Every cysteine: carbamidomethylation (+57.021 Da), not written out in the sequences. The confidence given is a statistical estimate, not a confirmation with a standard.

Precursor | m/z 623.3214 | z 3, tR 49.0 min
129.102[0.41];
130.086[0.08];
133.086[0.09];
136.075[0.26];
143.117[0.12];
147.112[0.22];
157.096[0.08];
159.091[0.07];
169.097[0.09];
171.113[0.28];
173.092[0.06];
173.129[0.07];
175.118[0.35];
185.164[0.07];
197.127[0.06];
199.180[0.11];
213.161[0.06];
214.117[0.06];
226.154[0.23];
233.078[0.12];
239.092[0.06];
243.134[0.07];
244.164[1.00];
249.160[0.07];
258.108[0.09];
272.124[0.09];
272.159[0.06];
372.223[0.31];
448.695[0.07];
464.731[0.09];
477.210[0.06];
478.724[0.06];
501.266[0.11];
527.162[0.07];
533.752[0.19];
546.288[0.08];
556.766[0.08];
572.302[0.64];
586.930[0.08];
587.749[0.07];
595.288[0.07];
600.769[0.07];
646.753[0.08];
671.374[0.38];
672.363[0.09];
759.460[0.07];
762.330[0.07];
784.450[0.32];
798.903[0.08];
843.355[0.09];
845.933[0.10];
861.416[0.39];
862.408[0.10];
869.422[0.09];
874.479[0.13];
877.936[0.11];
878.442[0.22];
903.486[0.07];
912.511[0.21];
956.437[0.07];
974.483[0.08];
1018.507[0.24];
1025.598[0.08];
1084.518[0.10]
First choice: LGTAM[Oxidation]SHEIQLVAEGAPK, almost certain, 99%
PTMs: oxidation on M5
Calculated mass: 1866.9509 Da
Explained intensity: 67%
Bonds covered: 12 of 17
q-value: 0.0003
Measured neutral mass: 1866.942 Da
Peak annotations:
129.102[0.41] "y1-H2O";
130.086[0.08] "y1-NH3";
133.086[0.09] "unassigned";
136.075[0.26] "unassigned";
143.117[0.12] "a2";
147.112[0.22] "y1";
157.096[0.08] "unassigned";
159.091[0.07] "unassigned";
169.097[0.09] "internal AP";
171.113[0.28] "b2";
173.092[0.06] "internal TA";
173.129[0.07] "unassigned";
175.118[0.35] "unassigned";
185.164[0.07] "internal LV-CO";
197.127[0.06] "unassigned";
199.180[0.11] "unassigned";
213.161[0.06] "internal LV";
214.117[0.06] "unassigned";
226.154[0.23] "y2-H2O";
233.078[0.12] "unassigned";
239.092[0.06] "unassigned";
243.134[0.07] "internal EI";
244.164[1.00] "y2";
249.160[0.07] "unassigned";
258.108[0.09] "internal AEG";
272.124[0.09] "unassigned";
272.159[0.06] "b3";
372.223[0.31] "y4";
448.695[0.07] "unassigned";
464.731[0.09] "unassigned";
477.210[0.06] "unassigned";
478.724[0.06] "b9^2+";
501.266[0.11] "y5";
527.162[0.07] "unassigned";
533.752[0.19] "b10-H2O^2+";
546.288[0.08] "unassigned";
556.766[0.08] "unassigned";
572.302[0.64] "y6";
586.930[0.08] "unassigned";
587.749[0.07] "unassigned";
595.288[0.07] "unassigned";
600.769[0.07] "unassigned";
646.753[0.08] "unassigned";
671.374[0.38] "y7";
672.363[0.09] "unassigned";
759.460[0.07] "unassigned";
762.330[0.07] "unassigned";
784.450[0.32] "y8";
798.903[0.08] "y15^2+";
843.355[0.09] "b8";
845.933[0.10] "y17-CH4SO^2+";
861.416[0.39] "b17^2+";
862.408[0.10] "unassigned";
869.422[0.09] "y17-NH3^2+";
874.479[0.13] "unassigned";
877.936[0.11] "y17^2+";
878.442[0.22] "y17^2+ iso1";
903.486[0.07] "unassigned";
912.511[0.21] "y9";
956.437[0.07] "b9";
974.483[0.08] "unassigned";
1018.507[0.24] "unassigned";
1025.598[0.08] "y10";
1084.518[0.10] "b10"

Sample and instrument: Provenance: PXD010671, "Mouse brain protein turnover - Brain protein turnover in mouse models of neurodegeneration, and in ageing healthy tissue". Species of origin: Mus musculus. Mice fed 13C6-lysine diet for 6-8 days; tissue fractionated, proteins detergent-extracted, SDS-PAGE, 16 gel slices in-gel trypsin digested; nanoLC C18 120 min gradient, Q Exactive Plus DDA HCD; SILAM turnover and label-free quantification in MaxQuant. Sample details: medium: heavy lysine (13C6-lysine) diet. Enzyme: trypsin. Fragmentation was carried out by HCD.